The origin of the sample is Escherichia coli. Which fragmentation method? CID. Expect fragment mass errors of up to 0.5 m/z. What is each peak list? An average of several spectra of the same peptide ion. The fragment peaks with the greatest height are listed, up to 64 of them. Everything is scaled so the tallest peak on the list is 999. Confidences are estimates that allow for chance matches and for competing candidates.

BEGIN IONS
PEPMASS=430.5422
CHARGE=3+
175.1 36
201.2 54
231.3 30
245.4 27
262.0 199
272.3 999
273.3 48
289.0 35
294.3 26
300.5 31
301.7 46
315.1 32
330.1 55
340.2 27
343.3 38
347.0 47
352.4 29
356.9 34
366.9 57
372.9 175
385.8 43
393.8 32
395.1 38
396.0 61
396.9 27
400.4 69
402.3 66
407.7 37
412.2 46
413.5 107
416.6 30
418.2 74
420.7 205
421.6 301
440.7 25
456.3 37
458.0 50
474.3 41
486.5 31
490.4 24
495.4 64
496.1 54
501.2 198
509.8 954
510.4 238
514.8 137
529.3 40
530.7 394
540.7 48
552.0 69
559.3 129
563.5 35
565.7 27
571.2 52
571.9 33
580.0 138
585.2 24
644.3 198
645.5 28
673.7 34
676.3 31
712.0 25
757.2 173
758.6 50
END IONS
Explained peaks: 175.1 = y1 +R, 272.3 = y2 +P, 400.4 = y3 +Q, 501.2 = y4 +T, 559.3 = b5, 509.8 = b9++
Candidate peptides: {"EGFQPTETQPR": 0.95}
Matched intensity: 36%; Backbone bonds with an ion: 5 of 10; Species: Escherichia coli; Stretches of unproven order: E1-P5, T6-E7